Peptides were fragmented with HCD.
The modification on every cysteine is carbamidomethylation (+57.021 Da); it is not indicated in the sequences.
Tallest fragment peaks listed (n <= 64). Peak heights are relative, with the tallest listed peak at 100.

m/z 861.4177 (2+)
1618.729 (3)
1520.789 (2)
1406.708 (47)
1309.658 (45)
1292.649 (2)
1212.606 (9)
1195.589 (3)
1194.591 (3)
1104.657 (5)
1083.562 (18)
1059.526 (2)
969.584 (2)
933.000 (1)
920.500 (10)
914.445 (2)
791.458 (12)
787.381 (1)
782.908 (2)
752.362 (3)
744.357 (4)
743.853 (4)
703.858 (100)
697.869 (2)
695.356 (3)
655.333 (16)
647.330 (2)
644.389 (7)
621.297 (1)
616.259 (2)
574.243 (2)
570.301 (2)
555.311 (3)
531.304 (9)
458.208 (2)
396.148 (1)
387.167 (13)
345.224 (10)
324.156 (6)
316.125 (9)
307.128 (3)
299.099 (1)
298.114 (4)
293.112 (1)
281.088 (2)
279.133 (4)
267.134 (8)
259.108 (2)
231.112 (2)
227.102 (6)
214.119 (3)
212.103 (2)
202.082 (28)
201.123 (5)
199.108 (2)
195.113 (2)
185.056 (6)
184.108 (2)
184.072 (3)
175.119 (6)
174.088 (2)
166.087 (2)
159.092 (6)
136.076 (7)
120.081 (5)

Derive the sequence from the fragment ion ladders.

In neutral form, the 2+ precursor at m/z 861.4177 has a mass of 1720.821 Da.

y series from the C-terminal end, starting value H2O + H+ (19.018):
y1 175.119: +156.101 = R
y3 345.224: +170.105 = tentatively A + V, or G + L/I, order unknown
y4 531.304: +186.080 = W
y5 644.389: +113.085 = L/I
y6 791.458: +147.069 = F
y7 920.500: +129.042 = E
y8 1083.562: +163.062 = Y
y9 1212.606: +129.044 = E
y10 1309.658: +97.052 = P
y11 1406.708: +97.050 = P
What remains between the final y ion and the whole peptide (MH+)? 315.12 = tentatively E + W, order unknown

Stepping through the b ions from the N-terminus, beginning from a proton (1.007):
b2 202.082: +201.075 = tentatively N + S, order unknown
b3 316.125: +114.043 = N

Partial sequence: <201.075>NPPEYEFLW<170.105>R. I and L are not distinguished.

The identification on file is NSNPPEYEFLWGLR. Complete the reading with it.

The gap of 201.075 is NS, calculated 201.075.
The gap of 170.105 is GL, calculated 170.106.
Peptide mass: 1720.821 Da (calculated).

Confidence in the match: secure, 99%
Explained peaks: 120.081 [immonium F]; 136.076 [immonium Y]; 159.092 [immonium W]; 174.088 [a2]; 175.119 [y1]; 184.072 [b2-H2O]; 184.108 [int NP-CO]; 185.056 [b2-NH3]; 195.113 [int PP]; 199.108 [int PE-CO]; 202.082 [b2]; 212.103 [int NP]; 227.102 [int PE]; 293.112 [int EY]; 298.114 [b3-H2O]; 299.099 [b3-NH3]; 316.125 [b3]; 324.156 [int PPE]; 345.224 [y3]; 396.148 [b4-NH3]; 531.304 [y4]; 616.259 [int PPEYE]; 644.389 [y5]; 655.333 [y10++]; 703.858 [y11++]; 752.362 [y12-NH3++]; 791.458 [y6]; 920.500 [y7]; 1083.562 [y8]; 1194.591 [y9-H2O]; 1195.589 [y9-NH3]; 1212.606 [y9]; 1309.658 [y10]; 1406.708 [y11]